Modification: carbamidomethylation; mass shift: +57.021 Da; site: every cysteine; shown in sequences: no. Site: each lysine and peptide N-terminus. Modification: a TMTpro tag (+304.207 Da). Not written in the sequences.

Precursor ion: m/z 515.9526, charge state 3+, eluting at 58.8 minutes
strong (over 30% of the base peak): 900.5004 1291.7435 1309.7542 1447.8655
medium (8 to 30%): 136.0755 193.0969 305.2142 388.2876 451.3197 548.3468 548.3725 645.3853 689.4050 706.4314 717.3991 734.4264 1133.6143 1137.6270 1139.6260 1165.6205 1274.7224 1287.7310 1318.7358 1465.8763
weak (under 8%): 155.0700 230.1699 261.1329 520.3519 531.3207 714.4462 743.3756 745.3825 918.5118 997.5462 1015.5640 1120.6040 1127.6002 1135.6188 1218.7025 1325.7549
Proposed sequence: RSWPS(ph)PK
Estimated probability: 98%
PTMs: phosphorylation on S5
Error: -0.1 ppm
Protein match: Protein PRRC2A (Prrc2a, Q7TSC1)
Residues: 1427-1433
Species: Mus musculus
Fragment ions:
  305.2142 cleaved tag
  451.3197 y1
  520.3519 a2
  531.3207 b2-NH3
  548.3468 b2
  548.3725 y2
  706.4314 a3
  714.4462 y4-H3PO4
  717.3991 b3-NH3
  734.4264 b3
  900.5004 b5-H3PO4
  997.5462 b6-H3PO4

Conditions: Sample origin: Mus musculus. Sample conditions: material: chondrocytes; extract: phosphopeptide enriched (Fe-NTA); fraction: 07. The protease used was trypsin. Instrument of acquisition: Orbitrap Fusion Lumos.